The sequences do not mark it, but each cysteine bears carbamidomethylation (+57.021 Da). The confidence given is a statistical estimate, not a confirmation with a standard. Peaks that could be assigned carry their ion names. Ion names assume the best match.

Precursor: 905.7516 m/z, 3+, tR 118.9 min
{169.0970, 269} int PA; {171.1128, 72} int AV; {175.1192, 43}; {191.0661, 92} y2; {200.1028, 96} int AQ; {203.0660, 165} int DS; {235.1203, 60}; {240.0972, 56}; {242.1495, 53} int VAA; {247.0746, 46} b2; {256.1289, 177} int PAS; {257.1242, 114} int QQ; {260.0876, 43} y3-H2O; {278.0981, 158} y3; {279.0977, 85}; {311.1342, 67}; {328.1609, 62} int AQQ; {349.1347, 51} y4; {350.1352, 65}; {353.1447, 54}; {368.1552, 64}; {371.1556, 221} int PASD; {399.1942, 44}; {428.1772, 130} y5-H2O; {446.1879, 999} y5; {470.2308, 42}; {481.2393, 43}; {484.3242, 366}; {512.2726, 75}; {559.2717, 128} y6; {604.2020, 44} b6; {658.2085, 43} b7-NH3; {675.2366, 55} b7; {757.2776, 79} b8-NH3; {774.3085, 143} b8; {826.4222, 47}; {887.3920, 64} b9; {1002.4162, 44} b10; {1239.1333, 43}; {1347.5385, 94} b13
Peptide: MDANGDAVLDSEEVAAAQQAGLLPASDG, 90%
Error: -0.4 ppm
Matched intensity: 75%
Bond coverage: 12 of 27
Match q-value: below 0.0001
Species: Ruegeria pomeroyi
Neutral mass: 2714.233 Da
Residues whose order the peaks leave open: M1-D2, A3-D6, S11-E13, V14-L22, D27-G28

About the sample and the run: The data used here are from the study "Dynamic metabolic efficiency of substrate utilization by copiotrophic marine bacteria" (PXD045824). Species listed for the study: Alteromonas macleodii and Ruegeria pomeroyi DSS-3. The sample: strain: DSS-3; material: cells; medium: acetate. The proteins were cleaved with trypsin. These spectra were measured on Orbitrap Fusion.